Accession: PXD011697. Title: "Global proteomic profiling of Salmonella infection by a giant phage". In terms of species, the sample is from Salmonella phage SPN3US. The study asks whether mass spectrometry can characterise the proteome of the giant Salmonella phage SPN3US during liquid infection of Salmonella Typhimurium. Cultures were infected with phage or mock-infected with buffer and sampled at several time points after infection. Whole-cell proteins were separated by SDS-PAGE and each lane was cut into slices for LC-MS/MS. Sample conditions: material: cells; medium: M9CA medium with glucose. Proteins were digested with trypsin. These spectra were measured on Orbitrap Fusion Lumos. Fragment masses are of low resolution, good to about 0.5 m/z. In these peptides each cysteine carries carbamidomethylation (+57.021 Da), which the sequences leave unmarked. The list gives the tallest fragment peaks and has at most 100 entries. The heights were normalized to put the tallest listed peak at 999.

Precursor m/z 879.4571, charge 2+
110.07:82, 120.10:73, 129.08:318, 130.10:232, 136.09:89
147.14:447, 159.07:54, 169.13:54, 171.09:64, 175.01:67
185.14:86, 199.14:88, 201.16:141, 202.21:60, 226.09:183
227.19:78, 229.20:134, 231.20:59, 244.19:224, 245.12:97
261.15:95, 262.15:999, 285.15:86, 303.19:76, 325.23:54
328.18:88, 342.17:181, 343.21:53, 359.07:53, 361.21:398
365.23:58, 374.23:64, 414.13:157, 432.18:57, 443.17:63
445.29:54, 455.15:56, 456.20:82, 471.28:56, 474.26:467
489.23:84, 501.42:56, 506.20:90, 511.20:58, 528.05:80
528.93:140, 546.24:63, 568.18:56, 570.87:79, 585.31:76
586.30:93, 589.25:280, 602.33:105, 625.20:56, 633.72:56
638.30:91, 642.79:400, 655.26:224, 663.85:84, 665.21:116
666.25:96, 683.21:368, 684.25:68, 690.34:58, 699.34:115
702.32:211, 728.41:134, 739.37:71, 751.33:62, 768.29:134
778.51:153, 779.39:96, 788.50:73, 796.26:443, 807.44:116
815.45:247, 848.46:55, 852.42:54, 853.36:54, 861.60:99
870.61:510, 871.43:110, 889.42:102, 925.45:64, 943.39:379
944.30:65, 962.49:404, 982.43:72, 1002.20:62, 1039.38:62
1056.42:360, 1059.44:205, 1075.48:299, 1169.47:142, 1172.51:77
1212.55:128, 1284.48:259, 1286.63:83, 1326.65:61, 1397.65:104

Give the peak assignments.
147.14	y1 +K
262.15	y2 +D
361.21	y3 +V
474.26	y4 +L
589.25	y5 +D
702.32	y6 +L
815.45	y7 +L
962.49	y8 +F
1075.48	y9 +L
1212.55	y10 +H
1326.65	y11 +N
663.85	y11++
728.41	y12++ +E
807.44	y14++ +GT
303.19	b4
432.18	b5 +E
546.24	b6 +N
683.21	b7 +H
796.26	b8 +L
943.39	b9 +F
1056.42	b10 +L
1169.47	b11 +L
1284.48	b12 +D
642.79	b12++
1397.65	b13 +L
699.34	b13++
129.08	y1-H2O
456.20	y4-H2O
285.15	b4-H2O
414.13	b5-H2O
528.05	b6-H2O
665.21	b7-H2O
925.45	b9-H2O
1039.38	b10-NH3
655.26	a7
768.29	a8
870.61	precursor-H2O++
110.07	imm H
120.10	imm F
944.30	b9 isotope

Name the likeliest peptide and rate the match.
SGGTENHLFLLDLVDK
Assignment confidence: 99%

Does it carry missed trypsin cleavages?
No, none.

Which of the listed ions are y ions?
y1, y2, y3, y4, y5, y6, y7, y8, y9, y10, y11, y12 and y14.

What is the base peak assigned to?
The signal at m/z 262.15 is annotated y2: the last 2 residues (DK), charge 1+.

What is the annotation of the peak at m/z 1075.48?
Ion: y9. m/z: 1075.48. Corresponds to the last 9 residues (LFLLDLVDK), charge 1+.